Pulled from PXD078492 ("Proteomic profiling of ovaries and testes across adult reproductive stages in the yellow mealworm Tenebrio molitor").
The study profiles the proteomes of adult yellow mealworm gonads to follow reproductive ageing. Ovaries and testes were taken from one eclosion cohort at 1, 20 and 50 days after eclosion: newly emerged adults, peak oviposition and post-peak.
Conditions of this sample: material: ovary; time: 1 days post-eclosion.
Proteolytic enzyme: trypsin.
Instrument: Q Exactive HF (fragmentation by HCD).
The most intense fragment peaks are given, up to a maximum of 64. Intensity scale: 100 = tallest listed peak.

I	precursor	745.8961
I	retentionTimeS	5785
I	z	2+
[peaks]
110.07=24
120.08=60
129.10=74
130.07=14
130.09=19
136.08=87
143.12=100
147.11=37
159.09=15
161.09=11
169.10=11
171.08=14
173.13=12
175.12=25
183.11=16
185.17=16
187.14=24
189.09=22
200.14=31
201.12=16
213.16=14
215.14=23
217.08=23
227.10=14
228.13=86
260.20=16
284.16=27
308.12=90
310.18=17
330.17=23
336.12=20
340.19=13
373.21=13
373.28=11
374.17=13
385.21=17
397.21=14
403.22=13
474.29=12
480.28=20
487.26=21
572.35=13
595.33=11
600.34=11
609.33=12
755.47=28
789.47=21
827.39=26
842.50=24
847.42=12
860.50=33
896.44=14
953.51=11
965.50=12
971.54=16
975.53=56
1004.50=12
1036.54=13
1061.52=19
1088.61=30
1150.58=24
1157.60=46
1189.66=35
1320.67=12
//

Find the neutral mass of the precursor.
Subtract 1.00728 from the m/z and multiply the result by 2: 1489.778 Da.

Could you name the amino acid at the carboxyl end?
Lysine, symbol K.

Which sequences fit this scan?
[Carbamidomethyl]-LGINADQIEGIYK, 85%

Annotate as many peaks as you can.
143.12 is a1; 136.08 is Imm-Y; 228.13 is b2; 129.10 is y1-H2O; 147.11 is y1; 200.14 is a2; 1150.58 is y10; 480.28 is y4; 130.09 is y1-NH3; 310.18 is y2; 1036.54 is y9; 965.50 is y8; 609.33 is y5; 1320.67 is y12

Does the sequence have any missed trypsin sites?
Count: 0.